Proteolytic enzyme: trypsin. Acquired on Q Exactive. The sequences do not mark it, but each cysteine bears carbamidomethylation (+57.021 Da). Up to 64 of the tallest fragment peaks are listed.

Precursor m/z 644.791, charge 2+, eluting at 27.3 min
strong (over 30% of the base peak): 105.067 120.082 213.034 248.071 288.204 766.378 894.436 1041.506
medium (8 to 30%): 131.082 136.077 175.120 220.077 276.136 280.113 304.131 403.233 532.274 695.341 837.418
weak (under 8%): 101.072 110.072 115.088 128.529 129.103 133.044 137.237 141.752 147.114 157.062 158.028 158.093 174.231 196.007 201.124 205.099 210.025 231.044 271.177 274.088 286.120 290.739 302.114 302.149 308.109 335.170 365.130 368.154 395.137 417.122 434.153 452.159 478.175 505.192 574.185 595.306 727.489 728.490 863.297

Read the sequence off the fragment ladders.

At charge 2+, a precursor m/z of 644.791 gives a neutral mass of 1287.567 Da.

Here is the y series, read from the C-terminus and starting from water plus a proton (19.018):
y1 175.120: +156.102 = R
y2 288.204: +113.084 = L/I
y3 403.233: +115.029 = D
y4 532.274: +129.041 = E
y5 695.341: +163.067 = Y
y6 766.378: +71.037 = A
y7 837.418: +71.040 = A
y8 894.436: +57.018 = G
y9 1041.506: +147.070 = F
Step from the final y ion to the whole peptide (MH+): 247.07 = a gap consistent with C(+57.02) + S

In the b series, reading runs from the N-terminus and begins at a proton (1.007):
b2 248.071: +247.064 = a gap consistent with C(+57.02) + S
b3 395.137: +147.066 = F
b4 452.159: +57.022 = G

The steps fix [247.064 Da]FGAAYEDLR, where a mass stands for residues that they leave open. L = Leu or Ile.

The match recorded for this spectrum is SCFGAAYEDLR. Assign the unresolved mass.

247.064 Da is SC[Carbamidomethyl], whose residues add up to 247.063.
Total: 1287.555 Da calculated, 1287.567 Da from the precursor.

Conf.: 0.99
Interpreted peaks: 120.082 (F immonium), 133.044 (C(cam) immonium), 136.077 (Y immonium), 158.093 (y1-NH3), 175.120 (y1), 205.099 (int FG), 220.077 (a2), 248.071 (b2), 271.177 (y2-NH3), 276.136 (int FGA), 280.113 (int CF-CO), 288.204 (y2), 308.109 (int CF), 365.130 (int CFG), 395.137 (b3), 403.233 (y3), 434.153 (b4-H2O), 452.159 (b4), 505.192 (b5-H2O), 532.274 (y4), 695.341 (y5), 766.378 (y6), 837.418 (y7), 894.436 (y8), 1041.506 (y9)